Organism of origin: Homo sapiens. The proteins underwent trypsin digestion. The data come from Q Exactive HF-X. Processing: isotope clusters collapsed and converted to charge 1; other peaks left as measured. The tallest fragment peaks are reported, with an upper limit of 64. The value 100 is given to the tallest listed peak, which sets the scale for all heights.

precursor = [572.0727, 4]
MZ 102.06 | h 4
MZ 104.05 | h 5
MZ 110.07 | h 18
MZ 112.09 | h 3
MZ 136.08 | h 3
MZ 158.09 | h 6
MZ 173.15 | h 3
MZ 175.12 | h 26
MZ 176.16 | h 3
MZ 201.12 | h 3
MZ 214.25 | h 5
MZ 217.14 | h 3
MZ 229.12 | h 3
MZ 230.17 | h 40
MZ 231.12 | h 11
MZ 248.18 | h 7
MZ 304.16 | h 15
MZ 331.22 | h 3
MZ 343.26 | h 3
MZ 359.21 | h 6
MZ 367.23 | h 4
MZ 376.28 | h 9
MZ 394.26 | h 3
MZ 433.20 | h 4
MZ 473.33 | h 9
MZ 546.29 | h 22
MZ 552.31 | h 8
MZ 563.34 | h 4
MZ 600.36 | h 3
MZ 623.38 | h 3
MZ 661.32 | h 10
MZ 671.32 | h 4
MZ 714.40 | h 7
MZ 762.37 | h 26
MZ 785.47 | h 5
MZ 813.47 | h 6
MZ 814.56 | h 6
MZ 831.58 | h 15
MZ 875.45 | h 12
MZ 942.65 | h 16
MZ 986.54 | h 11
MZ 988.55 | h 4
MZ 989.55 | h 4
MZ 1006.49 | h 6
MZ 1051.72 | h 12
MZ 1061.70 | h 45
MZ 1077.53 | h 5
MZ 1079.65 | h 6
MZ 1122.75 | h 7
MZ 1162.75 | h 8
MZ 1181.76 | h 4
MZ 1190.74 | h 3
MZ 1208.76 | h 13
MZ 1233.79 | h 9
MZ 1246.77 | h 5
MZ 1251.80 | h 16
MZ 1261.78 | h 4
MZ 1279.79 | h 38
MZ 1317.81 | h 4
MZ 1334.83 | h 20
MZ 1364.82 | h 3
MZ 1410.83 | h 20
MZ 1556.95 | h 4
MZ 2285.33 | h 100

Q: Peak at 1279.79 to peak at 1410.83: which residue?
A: It works out to 131.04, which fits methionine (M) (residue mass 131.04).

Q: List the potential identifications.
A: LK[TMT6plex]NK[TMT6plex]HEAMITDLEER (near certain, 99%)

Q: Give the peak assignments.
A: 102.06 [imm E]; 104.05 [imm M]; 110.07 [imm H]; 112.09 [imm R-NH3]; 158.09 [y1-NH3]; 175.12 [y1]; 201.12 [int. DL-CO]; 229.12 [int. DL]; 230.17 [whole tag]; 304.16 [y2]; 433.20 [y3]; 546.29 [y4]; 661.32 [y5]; 762.37 [y6]; 875.45 [y7]; 942.65 [b4]; 1006.49 [y8]; 1061.70 [b5-H2O]; 1077.53 [y9]; 1190.74 [b6-H2O]; 1208.76 [b6]; 1251.80 [a7]; 1261.78 [b7-H2O]; 1279.79 [b7]; 1410.83 [b8]